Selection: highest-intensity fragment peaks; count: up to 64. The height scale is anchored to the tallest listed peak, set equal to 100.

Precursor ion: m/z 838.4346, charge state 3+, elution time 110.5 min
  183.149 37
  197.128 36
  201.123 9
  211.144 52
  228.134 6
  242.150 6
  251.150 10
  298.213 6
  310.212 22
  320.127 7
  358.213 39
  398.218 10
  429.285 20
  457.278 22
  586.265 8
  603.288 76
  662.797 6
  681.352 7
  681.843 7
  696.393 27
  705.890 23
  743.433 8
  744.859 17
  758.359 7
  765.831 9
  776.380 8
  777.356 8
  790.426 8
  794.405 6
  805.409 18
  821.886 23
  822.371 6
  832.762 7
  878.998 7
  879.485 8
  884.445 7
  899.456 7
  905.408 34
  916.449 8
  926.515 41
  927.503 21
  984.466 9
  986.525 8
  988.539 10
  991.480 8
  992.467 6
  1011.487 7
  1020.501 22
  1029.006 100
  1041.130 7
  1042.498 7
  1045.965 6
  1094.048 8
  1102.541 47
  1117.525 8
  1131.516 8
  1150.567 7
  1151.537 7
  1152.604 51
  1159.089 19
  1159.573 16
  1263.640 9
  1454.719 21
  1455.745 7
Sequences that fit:
  VPLFPEN(deam)GLHQQPEPLLPNNMK 0.70
  VPLFPENGLHQ(deam)QPEPLLPNNMK 0.10
  VPLFPENGLHQQ(deam)PEPLLPNNMK 0.10
Localization is not certain.
Source protein: NEDD4-binding protein 1 (N4BP1, O75113)
Fragment ions, assuming the first:
  183.149 37 internal PL-CO
  197.128 36 b2+
  201.123 9 ?
  211.144 52 internal PL
  228.134 6 ?
  242.150 6 ?
  251.150 10 internal LH
  298.213 6 ?
  310.212 22 b3+
  320.127 7 ?
  358.213 39 internal PLF
  398.218 10 ?
  429.285 20 a4+
  457.278 22 b4+
  586.265 8 y5-NH3+
  603.288 76 y5+
  662.797 6 ?
  681.352 7 b12++
  681.843 7 ?
  696.393 27 ?
  705.890 23 ?
  743.433 8 ?
  744.859 17 ?
  758.359 7 ?
  765.831 9 ?
  776.380 8 ?
  777.356 8 ?
  790.426 8 ?
  794.405 6 b14++
  805.409 18 y21+++
  821.886 23 ?
  822.371 6 ?
  832.762 7 precursor-NH3+++
  878.998 7 ?
  879.485 8 ?
  884.445 7 ?
  899.456 7 b16++
  905.408 34 ?
  916.449 8 ?
  926.515 41 y8+
  927.503 21 ?
  984.466 9 ?
  986.525 8 ?
  988.539 10 ?
  991.480 8 ?
  992.467 6 ?
  1011.487 7 ?
  1020.501 22 y18-NH3++
  1029.006 100 y18++
  1041.130 7 ?
  1042.498 7 ?
  1045.965 6 ?
  1094.048 8 y19-NH3++
  1102.541 47 y19++
  1117.525 8 ?
  1131.516 8 ?
  1150.567 7 y20-NH3++
  1151.537 7 ?
  1152.604 51 y10+
  1159.089 19 y20++
  1159.573 16 ?
  1263.640 9 y11-NH3+
  1454.719 21 ?
  1455.745 7 ?

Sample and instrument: The biological source of the sample is Homo sapiens. Sample details: run type: fraction series; material: cell lysate tryptic digest; method: 2D SCX-RP UHPLC-MS/MS, long gradients; fraction: SCX 100 mM salt step. The peptides come from proteins digested with trypsin. Frag. method: HCD.